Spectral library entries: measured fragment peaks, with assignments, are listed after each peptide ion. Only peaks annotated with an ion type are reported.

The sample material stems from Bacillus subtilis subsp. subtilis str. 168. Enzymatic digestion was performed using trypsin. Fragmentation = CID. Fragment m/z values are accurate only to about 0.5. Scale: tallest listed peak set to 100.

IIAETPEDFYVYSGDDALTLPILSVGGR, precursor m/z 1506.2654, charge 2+
[475.45,4] "y5",
[588.46,6] "y6",
[798.57,100] "y8",
[799.61,8] "y8 iso1",
[911.71,21] "y9",
[912.72,12] "y9 iso1",
[998.66,5] "b9-H2O",
[1012.80,32] "y10",
[1013.77,16] "y10 iso1",
[1016.58,6] "b9",
[1125.92,19] "y11",
[1126.96,5] "y11 iso1",
[1161.79,6] "b10-H2O",
[1162.64,2] "b10-H2O iso1",
[1179.87,9] "y12-NH3 or b10",
[1197.04,14] "y12",
[1242.96,14] "y23++",
[1250.84,3] "a11",
[1260.81,3] "b11-H2O",
[1278.80,9] "b11",
[1311.93,12] "y13",
[1357.85,5] "y25++",
[1424.00,6] "b12-H2O",
[1484.05,12] "y15",
[1552.93,2] "y16-H2O",
[1571.01,33] "y16",
[1572.02,19] "y16 iso1",
[1734.13,48] "y17",
[1735.19,22] "y17 iso1",
[1815.98,10] "b16",
[1833.19,20] "y18",
[1834.14,9] "y18 iso1",
[1982.18,6] "b18-H2O",
[1996.24,16] "y19",
[1997.20,8] "y19 iso1"
Conf.: 0.99

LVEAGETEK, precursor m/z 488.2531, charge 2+
[185.10,17] "a2",
[213.12,20] "b2",
[258.17,2] "y2-H2O",
[276.22,4] "y2",
[342.21,7] "b3",
[377.23,4] "y3",
[413.32,6] "b4",
[470.43,18] "b5",
[471.37,2] "b5 iso1",
[479.01,99] "precursor-H2O++",
[563.38,11] "y5",
[634.38,19] "y6",
[682.46,2] "b7-H2O",
[745.42,2] "y7-H2O",
[763.37,100] "y7",
[829.47,3] "b8",
[862.51,3] "y8"
Conf.: 0.99

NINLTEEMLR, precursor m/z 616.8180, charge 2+
[200.06,12] "a2",
[228.05,14] "b2",
[288.18,2] "y2",
[342.24,8] "b3",
[419.24,6] "y3",
[427.28,2] "a4",
[455.28,17] "b4",
[503.30,6] "y8++",
[548.29,11] "y4",
[556.19,9] "b5",
[607.92,55] "precursor-H2O++",
[659.41,2] "y5-H2O",
[667.42,2] "b6-H2O",
[677.37,15] "y5",
[760.39,4] "y6-H2O",
[778.41,49] "y6",
[814.49,3] "b7",
[891.48,22] "y7",
[988.52,6] "y8-NH3",
[1005.53,100] "y8",
[1041.60,2] "b9-NH3",
[1058.54,3] "b9"
Conf.: 0.99

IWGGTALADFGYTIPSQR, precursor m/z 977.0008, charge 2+
[487.26,100] "y4",
[488.25,11] "y4 iso1",
[568.35,7] "b6-H2O",
[586.39,10] "b6",
[587.30,4] "b6 iso1",
[600.44,12] "y5",
[671.45,3] "a7",
[681.42,10] "b7-H2O",
[699.50,10] "b7",
[701.43,29] "y6",
[702.46,7] "y6 iso1",
[752.50,8] "b8-H2O",
[864.52,14] "y7",
[865.59,5] "y7 iso1",
[867.52,3] "b9-H2O",
[885.58,7] "b9",
[886.55,4] "b9 iso1",
[920.77,8] "y17++",
[921.61,24] "y8",
[922.58,8] "y8 iso1",
[1014.54,4] "b10-H2O",
[1015.50,3] "b10-H2O iso1",
[1032.61,7] "b10",
[1068.73,14] "y9",
[1069.67,7] "y9 iso1",
[1071.65,4] "b11-H2O",
[1089.59,4] "b11",
[1183.70,30] "y10",
[1184.75,14] "y10 iso1",
[1252.76,9] "b12",
[1253.62,4] "b12 iso1",
[1254.65,27] "y11",
[1255.69,13] "y11 iso1",
[1335.79,6] "b13-H2O",
[1336.65,3] "b13-H2O iso1",
[1367.83,10] "y12",
[1368.84,7] "y12 iso1",
[1448.77,41] "b14-H2O",
[1449.77,26] "b14-H2O iso1",
[1466.82,37] "b14",
[1467.84,20] "b14 iso1",
[1654.03,6] "y16",
[1655.09,3] "y16 iso1"
Conf.: 0.99